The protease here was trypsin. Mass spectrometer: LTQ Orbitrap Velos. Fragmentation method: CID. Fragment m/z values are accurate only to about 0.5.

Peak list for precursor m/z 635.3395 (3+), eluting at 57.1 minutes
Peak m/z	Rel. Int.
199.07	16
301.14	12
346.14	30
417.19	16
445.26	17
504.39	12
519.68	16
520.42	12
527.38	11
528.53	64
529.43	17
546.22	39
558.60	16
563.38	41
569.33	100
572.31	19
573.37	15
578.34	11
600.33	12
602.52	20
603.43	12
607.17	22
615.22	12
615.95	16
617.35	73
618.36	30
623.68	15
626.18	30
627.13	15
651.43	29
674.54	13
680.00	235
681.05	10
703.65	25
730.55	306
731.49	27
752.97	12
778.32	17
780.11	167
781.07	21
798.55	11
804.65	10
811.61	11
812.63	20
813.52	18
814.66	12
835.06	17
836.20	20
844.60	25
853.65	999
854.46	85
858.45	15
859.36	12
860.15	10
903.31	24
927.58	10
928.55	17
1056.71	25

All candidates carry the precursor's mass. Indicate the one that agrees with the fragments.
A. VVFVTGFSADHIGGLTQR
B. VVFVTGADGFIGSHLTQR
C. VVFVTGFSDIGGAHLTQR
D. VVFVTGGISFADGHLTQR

B, i.e. VVFVTGADGFIGSHLTQR. Count of matched b and y ions: 11 for A, 16 for B, 11 for C and 12 for D.

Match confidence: very strong
Ions assigned:
651.43  y12++
680.00  y13++
730.55  y14++
780.11  y15++
853.65  y16++
569.33  y16+++
903.31  y17++
346.14  b3+
546.22  b5+
626.18  b13++
844.60  y16-H2O++